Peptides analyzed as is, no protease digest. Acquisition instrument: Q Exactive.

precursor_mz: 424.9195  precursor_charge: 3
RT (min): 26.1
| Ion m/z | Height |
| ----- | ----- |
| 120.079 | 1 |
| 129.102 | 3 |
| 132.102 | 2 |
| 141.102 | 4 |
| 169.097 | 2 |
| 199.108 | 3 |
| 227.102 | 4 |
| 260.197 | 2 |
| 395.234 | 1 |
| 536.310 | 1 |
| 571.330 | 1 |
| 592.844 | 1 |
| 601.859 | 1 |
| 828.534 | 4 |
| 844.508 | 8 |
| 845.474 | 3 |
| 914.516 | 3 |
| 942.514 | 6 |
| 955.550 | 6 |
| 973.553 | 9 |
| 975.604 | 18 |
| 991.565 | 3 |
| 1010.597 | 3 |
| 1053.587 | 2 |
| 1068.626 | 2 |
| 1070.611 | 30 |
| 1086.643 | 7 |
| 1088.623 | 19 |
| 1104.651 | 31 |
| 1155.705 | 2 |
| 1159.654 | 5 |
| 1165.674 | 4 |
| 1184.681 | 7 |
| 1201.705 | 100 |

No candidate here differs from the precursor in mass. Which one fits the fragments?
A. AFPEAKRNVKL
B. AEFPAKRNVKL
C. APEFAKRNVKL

Candidate C, APEFAKRNVKL.

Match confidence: 99%
Annotation: 120.079 = F immonium, 132.102 = y1, 141.102 = a2, 169.097 = b2, 199.108 = int. PE-CO, 227.102 = int. PE, 260.197 = y2, 571.330 = b10 2+, 592.844 = y10-NH3 2+, 828.534 = y7, 975.604 = y8, 1086.643 = y9-H2O, 1104.651 = y9, 1184.681 = y10-NH3, 1201.705 = y10